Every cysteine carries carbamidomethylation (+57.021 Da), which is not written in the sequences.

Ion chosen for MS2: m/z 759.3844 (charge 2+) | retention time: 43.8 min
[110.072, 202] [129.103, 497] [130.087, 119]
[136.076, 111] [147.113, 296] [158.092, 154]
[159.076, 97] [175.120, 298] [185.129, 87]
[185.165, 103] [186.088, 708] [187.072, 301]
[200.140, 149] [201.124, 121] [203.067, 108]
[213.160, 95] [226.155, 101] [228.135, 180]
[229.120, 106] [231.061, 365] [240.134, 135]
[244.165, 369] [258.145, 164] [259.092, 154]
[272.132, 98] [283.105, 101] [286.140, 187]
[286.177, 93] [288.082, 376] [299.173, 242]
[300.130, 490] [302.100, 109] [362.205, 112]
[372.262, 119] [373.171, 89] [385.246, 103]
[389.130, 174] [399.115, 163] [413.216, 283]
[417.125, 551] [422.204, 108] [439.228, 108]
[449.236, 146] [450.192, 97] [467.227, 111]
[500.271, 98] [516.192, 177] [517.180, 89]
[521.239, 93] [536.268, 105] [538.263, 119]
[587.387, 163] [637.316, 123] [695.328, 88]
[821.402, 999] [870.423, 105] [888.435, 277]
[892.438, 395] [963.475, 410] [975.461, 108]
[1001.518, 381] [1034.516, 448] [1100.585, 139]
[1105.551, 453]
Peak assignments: 129.103 [y1-H2O], 130.087 [y1-NH3], 147.113 [y1], 158.092 [a2], 159.076 [internal-AS], 185.129 [internal-LA], 186.088 [b2], 200.140 [internal-NL-CO], 228.135 [internal-NL], 240.134 [internal-AAP], 272.132 [a3], 283.105 [b3-NH3], 286.140 [internal-PST], 299.173 [internal-ANL], 300.130 [b3], 362.205 [y4], 373.171 [internal-PSTS], 413.216 [b4], 449.236 [y5], 467.227 [b5-NH3], 536.268 [y6], 538.263 [b6-NH3], 637.316 [y7], 821.402 [y9], 892.438 [y10], 963.475 [y11], 1034.516 [y12], 1105.551 [y13]
Proposed sequence: NANLAAAAPSTSSGASK (0.99)
Modifications: none
Elemental formula: C61H104N20O25
Calculated monoisotopic mass: 1516.7481 Da
Explained intensity: 54%
Cleavages seen: 12 of 16
Protein's organism: Caenorhabditis elegans
Precursor neutral mass: 1516.754 Da
Cleavage: one end was not made by the enzyme

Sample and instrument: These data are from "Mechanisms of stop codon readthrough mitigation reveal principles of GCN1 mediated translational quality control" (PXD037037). The study's record names Caenorhabditis elegans and Homo sapiens. Enzymatic digestion was performed using trypsin. Mass spectrometer Q Exactive HF, fragmentation HCD.